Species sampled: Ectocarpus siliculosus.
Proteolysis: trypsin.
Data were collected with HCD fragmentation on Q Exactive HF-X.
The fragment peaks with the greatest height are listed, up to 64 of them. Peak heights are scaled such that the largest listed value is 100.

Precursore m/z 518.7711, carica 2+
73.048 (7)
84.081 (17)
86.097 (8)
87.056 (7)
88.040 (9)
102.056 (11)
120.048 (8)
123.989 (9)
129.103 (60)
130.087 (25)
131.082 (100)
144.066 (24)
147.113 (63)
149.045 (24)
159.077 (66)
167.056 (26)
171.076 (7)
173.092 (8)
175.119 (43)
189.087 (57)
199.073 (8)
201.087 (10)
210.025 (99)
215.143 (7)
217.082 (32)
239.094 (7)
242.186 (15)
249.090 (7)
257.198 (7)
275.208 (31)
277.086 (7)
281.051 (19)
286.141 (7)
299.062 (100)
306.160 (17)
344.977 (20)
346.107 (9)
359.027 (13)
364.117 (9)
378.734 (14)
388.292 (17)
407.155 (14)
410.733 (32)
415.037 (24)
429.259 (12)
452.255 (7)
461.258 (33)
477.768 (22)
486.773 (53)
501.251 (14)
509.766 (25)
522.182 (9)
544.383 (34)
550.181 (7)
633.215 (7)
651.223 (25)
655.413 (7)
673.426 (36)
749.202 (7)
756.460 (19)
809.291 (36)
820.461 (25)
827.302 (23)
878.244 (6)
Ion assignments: y_1+ (147.113), y_2+ (275.208), y_3+ (388.292), y_5+ (544.383), y_6+ (673.426), y_7+ (820.461), y_7++ (410.733), y_8++ (461.258), b_2+ (217.082), b_3+ (364.117), b_5+ (550.181), y_1-H2O+ (129.103), y_1-NH3+ (130.087), y_2-H2O+ (257.198), y_6-H2O+ (655.413), y_7-CH4SO+ (756.460), y_7-CH4SO++ (378.734), y_8-CH4SO++ (429.259), y_8-H2O++ (452.255), b_2-H2O+ (199.073), b_3-H2O+ (346.107), a_1+ (88.040), a_2+ (189.087), prec-CH4SO++ (486.773), prec-H2O++ (509.766), EGV internal (286.141), immonium K-NH3 (84.081), immonium L/I (86.097), immonium E (102.056)
Peptide call: DTM[Oxidation]EGVLKK
Probability: 0.99
Competing matches: nothing close
Mods: oxidation on M3
Elemental formula: C43H77N11O16S
Calculated mass: 1035.5270 Da
Explained intensity: 45%
Bond coverage: 8 of 8
Taxon: Ectocarpus siliculosus
Residues the ladder does not order: none